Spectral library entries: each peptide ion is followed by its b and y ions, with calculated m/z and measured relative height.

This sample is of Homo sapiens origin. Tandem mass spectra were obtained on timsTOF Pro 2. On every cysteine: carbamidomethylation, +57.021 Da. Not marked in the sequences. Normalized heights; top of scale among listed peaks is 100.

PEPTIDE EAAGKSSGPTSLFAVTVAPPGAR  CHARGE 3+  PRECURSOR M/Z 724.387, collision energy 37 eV
272.124 14 b3; 400.230 13 y4; 434.256 27 y9 2+; 457.241 11 b5
487.233 42 b11 2+; 497.283 70 y5; 543.775 21 b12 2+; 544.273 28 b6
568.320 71 y6; 617.309 33 b13 2+; 631.305 27 b7; 652.828 37 b14 2+
667.389 77 y7; 688.326 15 b8; 693.891 7 y14 2+; 702.362 37 b15 2+
752.886 20 b16 2+; 768.436 100 y8; 802.420 11 b17 2+; 837.938 11 b18 2+
867.505 21 y9; 886.427 3 b10; 886.465 6 b19 2+; 938.542 36 y10
963.502 12 b21 2+; 973.458 18 b11; 1085.610 19 y11; 1086.543 16 b12
1233.611 3 b13; 1304.648 9 b14; 1504.764 8 b16

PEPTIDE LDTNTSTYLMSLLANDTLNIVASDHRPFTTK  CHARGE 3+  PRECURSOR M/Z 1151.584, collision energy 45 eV
444.209 36 b4; 545.257 17 b5; 733.336 86 b7; 886.489 98 y7
896.400 100 b8; 1000.513 41 y18 2+; 1001.516 77 y8; 1009.484 56 b9
1057.055 80 y19 2+; 1279.176 80 y23 2+; 1453.724 53 b13; 1454.747 56 y26 2+

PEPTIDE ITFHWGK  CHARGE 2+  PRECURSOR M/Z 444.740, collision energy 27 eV
204.134 23 y2; 215.139 17 b2; 362.207 10 b3; 390.214 43 y3
499.266 12 b4; 527.273 44 y4; 674.341 51 y5; 685.346 16 b5
742.367 8 b6; 775.389 100 y6

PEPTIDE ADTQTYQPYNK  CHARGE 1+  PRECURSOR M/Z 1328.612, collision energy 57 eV
517.225 16 b5; 521.272 89 y4; 649.330 67 y5; 680.289 92 b6
808.347 18 b7; 812.394 100 y6; 905.400 71 b8; 913.441 46 y7
1041.500 16 y8; 1068.463 82 b9; 1142.548 77 y9

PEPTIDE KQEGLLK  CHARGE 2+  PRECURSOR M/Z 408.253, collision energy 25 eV
257.161 9 b2; 260.197 17 y2; 373.281 13 y3; 386.203 7 b3
430.302 18 y4; 443.225 14 b4; 556.309 26 b5; 559.345 28 y5
669.393 58 b6; 687.404 100 y6

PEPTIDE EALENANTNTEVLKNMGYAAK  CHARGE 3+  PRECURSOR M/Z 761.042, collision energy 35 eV
289.187 46 y3; 314.171 75 b3; 443.214 31 b4; 509.272 39 y5
557.257 68 b5; 612.326 37 y11 2+; 628.294 66 b6; 719.872 67 y13 2+
742.337 54 b7; 754.355 18 y7; 770.395 43 y14 2+; 827.417 50 y15 2+
862.935 75 y16 2+; 882.450 29 y8; 886.928 49 b16 2+; 915.439 48 b17 2+
919.957 26 y17 2+; 984.478 100 y18 2+; 995.534 20 y9; 1041.020 50 y19 2+
1094.603 19 y10; 1223.645 8 y11; 1286.586 48 b12; 1324.693 28 y12
1438.736 28 y13

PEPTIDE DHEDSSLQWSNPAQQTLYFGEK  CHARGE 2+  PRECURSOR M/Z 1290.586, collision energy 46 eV
497.163 88 b4; 643.309 20 y5; 671.227 72 b6; 857.440 84 y7
912.369 100 b8; 1482.722 58 y13

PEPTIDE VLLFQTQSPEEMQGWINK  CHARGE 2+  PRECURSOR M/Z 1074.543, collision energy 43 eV
374.240 58 y3; 473.312 65 b4; 601.371 57 b5; 702.419 94 b6
745.399 55 y6; 830.477 100 b7; 876.440 66 y7; 917.509 13 b8
1005.482 75 y8; 1231.578 17 y10; 1318.610 74 y11; 1446.668 13 y12
1547.716 64 y13

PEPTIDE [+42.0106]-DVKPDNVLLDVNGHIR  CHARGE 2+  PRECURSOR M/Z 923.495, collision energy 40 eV
385.208 37 b3; 695.395 35 y6; 711.331 11 b6; 810.399 49 b7
810.422 42 y7; 923.483 100 b8; 923.506 62 y8